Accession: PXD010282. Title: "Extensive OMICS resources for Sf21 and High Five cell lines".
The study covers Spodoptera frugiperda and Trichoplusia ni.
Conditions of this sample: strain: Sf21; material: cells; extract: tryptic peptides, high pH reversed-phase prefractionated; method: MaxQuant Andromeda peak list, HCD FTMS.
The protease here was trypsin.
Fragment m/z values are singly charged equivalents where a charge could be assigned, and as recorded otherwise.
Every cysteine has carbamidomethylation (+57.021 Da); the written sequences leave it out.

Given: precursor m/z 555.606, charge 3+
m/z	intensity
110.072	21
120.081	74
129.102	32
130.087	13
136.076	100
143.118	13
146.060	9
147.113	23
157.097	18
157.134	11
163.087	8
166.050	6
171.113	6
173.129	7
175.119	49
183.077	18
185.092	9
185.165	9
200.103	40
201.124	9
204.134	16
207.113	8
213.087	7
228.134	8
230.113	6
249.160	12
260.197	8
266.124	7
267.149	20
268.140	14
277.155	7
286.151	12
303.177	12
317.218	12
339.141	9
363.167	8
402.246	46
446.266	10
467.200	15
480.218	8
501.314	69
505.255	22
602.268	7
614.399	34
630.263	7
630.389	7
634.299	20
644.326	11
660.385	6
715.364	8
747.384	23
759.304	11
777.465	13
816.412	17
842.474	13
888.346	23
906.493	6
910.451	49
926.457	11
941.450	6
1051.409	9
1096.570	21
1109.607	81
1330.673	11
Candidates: {"SNHQYEEYLVVQR": 0.99}
Modifications: none | Molecular formula: C73H109N21O24 | Matched intensity: 36% | Bond coverage: 10 of 12 | Residues whose order the peaks leave open: S1-H3
Fragment annotation:
m/z 110.072: imm. H
m/z 136.076: imm. Y
m/z 175.119: y1
m/z 286.151: y2-NH3
m/z 303.177: y2
m/z 339.141: b3
m/z 402.246: y3
m/z 467.200: b4
m/z 501.314: y4
m/z 602.268: a5
m/z 614.399: y5
m/z 630.263: b5
m/z 759.304: b6
m/z 777.465: y6
m/z 888.346: b7
m/z 1051.409: b8